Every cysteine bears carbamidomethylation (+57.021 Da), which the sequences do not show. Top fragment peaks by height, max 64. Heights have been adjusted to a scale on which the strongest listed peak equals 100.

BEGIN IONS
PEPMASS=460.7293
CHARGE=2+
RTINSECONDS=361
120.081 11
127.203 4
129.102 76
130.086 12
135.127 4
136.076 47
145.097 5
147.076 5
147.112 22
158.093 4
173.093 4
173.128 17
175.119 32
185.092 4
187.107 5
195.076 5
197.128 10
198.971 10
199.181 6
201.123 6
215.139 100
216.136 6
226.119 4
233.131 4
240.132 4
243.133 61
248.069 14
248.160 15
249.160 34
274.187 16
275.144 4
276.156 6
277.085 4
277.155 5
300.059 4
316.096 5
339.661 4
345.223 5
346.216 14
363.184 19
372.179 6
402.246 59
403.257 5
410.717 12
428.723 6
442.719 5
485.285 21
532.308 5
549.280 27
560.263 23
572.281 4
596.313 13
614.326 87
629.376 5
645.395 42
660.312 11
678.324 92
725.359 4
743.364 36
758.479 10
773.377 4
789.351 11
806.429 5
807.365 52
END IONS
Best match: LEEM[Oxidation]GAVR (very strong)
PTMs: oxidation on M4; Chemical formula: C37H65N11O14S; Precursor mass error: +0.8 ppm; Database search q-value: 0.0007; Measured neutral mass: 919.444 Da; Residues whose order the peaks leave open: none
Fragment ions:
y1-NH3: 158.093
y1: 175.119
a2: 215.139
b2: 243.133
y2: 274.187
y5++: 275.144
internal-EM[Oxidation]: 277.085
y6++: 339.661
y3: 345.223
b3: 372.179
y4: 402.246
y5-CH4SO: 485.285
y5: 549.280
y6-CH4SO: 614.326
y6-H2O: 660.312
y6: 678.324
y7-CH4SO: 743.364
y7-H2O: 789.351
y7: 807.365

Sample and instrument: The protease here was trypsin. Acquired with HCD fragmentation.